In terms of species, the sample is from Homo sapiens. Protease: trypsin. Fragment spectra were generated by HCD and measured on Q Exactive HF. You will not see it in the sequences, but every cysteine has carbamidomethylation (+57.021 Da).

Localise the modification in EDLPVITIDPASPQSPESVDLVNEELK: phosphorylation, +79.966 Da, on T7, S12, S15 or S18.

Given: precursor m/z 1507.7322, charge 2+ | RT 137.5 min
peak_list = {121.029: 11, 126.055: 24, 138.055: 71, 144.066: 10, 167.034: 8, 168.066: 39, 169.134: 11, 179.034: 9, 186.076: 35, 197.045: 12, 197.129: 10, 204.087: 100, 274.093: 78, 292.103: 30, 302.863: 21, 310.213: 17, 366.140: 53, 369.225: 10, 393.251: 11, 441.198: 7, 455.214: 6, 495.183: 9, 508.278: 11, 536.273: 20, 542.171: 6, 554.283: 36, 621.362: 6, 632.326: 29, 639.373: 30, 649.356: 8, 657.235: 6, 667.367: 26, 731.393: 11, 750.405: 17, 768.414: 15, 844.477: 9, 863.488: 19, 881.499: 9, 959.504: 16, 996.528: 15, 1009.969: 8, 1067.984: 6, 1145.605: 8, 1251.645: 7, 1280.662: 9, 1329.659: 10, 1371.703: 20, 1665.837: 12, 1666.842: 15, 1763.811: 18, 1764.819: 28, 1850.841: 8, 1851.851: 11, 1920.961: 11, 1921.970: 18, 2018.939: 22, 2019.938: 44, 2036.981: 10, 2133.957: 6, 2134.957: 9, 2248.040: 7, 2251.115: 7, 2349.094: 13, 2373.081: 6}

Putting the modification on S15 matches b12 at 1251.645 and y15 at 1763.811; putting it on S12 does not. Fits S15, not S18: y10 at 1145.605 and y12 at 1371.703. b7 at 768.414, y15 at 1763.811 and y18 at 2018.939 will fit S15 but will not fit T7. S15 carries the modification: EDLPVITIDPASPQS(+79.97)PESVDLVNEELK.

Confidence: 99%
Peaks accounted for:
y18 isotope 2019.938
b5 554.283
a6 639.373
y5 632.326
y15 isotope 1764.819
b6 667.367
y18 2018.939
y12 1371.703
b5-H2O 536.273
b8-H2O 863.488
y15 1763.811
y18-H3PO4 isotope 1921.970
int(LPV) 310.213
b7-H2O 750.405
y8 959.504
y15-H3PO4 isotope 1666.842
b7 768.414
b9 996.528
y15-H3PO4 1665.837
b17-H2O 1851.851
y6 731.393
y18-H3PO4 1920.961
y19 isotope 2134.957
y7 844.477
b8 881.499
b6-H2O 649.356
y10 1145.605
y16 1850.841
y18(2+) 1009.969
b12 1251.645
y19 2133.957
b4 455.214